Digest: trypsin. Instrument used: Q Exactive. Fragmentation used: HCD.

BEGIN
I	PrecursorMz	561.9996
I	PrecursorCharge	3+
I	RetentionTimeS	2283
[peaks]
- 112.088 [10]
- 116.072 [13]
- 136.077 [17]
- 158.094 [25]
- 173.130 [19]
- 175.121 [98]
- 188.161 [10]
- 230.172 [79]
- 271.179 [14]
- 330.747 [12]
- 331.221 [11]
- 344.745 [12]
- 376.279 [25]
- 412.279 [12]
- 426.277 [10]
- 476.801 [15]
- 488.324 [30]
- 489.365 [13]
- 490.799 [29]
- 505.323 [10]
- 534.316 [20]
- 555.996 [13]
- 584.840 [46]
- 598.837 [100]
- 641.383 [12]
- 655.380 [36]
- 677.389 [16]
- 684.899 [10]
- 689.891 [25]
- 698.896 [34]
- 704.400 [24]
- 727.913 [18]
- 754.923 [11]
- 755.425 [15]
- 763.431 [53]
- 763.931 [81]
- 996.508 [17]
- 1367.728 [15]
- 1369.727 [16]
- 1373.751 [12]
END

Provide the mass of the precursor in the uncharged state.
1682.977 Da, calculated as (m/z − 1.00728) × 3.

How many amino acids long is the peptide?
It has 10 residues.

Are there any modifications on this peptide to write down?
Yes, report a TMT 6/10/11-plex tag on the N-terminus and a TMT 6/10/11-plex tag on K2.

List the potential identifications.
1) (+229.16)-TK(+229.16)YESELSLR, secure

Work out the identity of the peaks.
immonium R-NH3 = 112.09, immonium Y = 136.08, y1-NH3 = 158.09, y1 = 175.12, tag ion = 230.17, y2-NH3 = 271.18, b1 = 331.22, b2^2 = 344.75, b3^2 = 426.28, y4 = 488.32, b4^2 = 490.80, b5^2 = 534.32, p-H2O^3 = 556.00, b6^2 = 598.84, b7^2 = 655.38, y9^2 = 677.39, b8-H2O^2 = 689.89, b8^2 = 698.90, y6 = 704.40, y8 = 996.51

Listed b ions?
b1, b2, b3, b4, b5, b6, b7 and b8.